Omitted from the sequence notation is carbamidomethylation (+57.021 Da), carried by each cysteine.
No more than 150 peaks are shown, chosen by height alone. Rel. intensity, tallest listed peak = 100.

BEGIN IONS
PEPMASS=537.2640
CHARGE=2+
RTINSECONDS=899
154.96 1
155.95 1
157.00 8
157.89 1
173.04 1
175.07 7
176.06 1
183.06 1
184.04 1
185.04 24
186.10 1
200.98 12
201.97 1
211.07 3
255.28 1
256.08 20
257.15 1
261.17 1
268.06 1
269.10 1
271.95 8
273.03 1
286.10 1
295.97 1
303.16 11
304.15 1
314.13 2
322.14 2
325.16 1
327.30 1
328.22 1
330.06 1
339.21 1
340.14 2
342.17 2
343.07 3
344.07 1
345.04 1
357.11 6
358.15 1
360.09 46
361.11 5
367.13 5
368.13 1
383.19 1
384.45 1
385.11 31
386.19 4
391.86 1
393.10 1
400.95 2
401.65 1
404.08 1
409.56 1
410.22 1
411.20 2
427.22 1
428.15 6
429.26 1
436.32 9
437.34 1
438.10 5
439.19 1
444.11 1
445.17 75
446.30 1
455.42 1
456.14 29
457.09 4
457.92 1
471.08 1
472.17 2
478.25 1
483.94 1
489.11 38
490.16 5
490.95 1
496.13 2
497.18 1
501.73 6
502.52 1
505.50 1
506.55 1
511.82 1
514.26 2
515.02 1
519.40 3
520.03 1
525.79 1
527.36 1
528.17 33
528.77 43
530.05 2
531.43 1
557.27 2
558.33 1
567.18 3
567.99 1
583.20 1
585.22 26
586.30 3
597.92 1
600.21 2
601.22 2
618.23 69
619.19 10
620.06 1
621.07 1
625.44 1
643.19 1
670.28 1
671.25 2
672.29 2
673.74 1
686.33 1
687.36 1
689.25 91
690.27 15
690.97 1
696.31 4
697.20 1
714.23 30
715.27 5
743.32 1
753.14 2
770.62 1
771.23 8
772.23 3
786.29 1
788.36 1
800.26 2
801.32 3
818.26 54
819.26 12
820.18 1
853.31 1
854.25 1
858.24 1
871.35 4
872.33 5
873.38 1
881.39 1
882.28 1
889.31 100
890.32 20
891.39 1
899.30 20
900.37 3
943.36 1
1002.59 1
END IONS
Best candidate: ALAEAEEGQR
Estimated confidence: confident
Could also be: nothing close
Elemental formula: C43H72N14O18; Calculated monoisotopic mass: 1072.5149 Da; Explained intensity: 85%; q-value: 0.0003; Neutral mass: 1072.513 Da
Fragment ions:
- y8, 889.31
- y6, 689.25
- y8^2, 445.17
- y5, 618.23
- y7, 818.26
- y3, 360.09
- y4, 489.11
- precursor-H2O^2, 528.17
- b4, 385.11
- b7, 714.23
- b5, 456.14
- b6, 585.22
- b2, 185.04
- b9, 899.30
- b3, 256.08
- y8 isotope, 890.32
- y6 isotope, 690.27
- y7 isotope, 819.26
- y2, 303.16
- y5 isotope, 619.19
- y8-H2O^2, 436.32
- a2 or y1-H2O, 157.00
- b8, 771.23
- y1, 175.07
- a5, 428.15
- a4, 357.11
- y9^2, 501.73
- b4-H2O, 367.13
- b5-H2O, 438.10
- b7 isotope, 715.27
- y4 isotope, 490.16
- y8-NH3, 872.33
- y3 isotope, 361.11
- b4 isotope, 386.19
- b7-H2O, 696.31
- b5 isotope, 457.09
- b9 isotope, 900.37
- b6-H2O, 567.18
- b6 isotope, 586.30
- y7-NH3, 801.32
- y3-NH3, 343.07
- b8 isotope, 772.23
- y5-NH3, 601.22
- y6-H2O, 671.25
- a6, 557.27
- y5-H2O, 600.21
- b7-H2O isotope, 697.20
- b5-H2O isotope, 439.19
- y8-NH3 isotope, 873.38
- b4-H2O isotope, 368.13
- b6-H2O isotope, 567.99

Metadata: The sample: run type: standard; material: synthetic tryptic peptide pool. The peptide ions were fragmented by CID; the mass spectrometer was Orbitrap Fusion ETD. Fragment tolerance: 0.5 m/z. Material: synthetic peptides.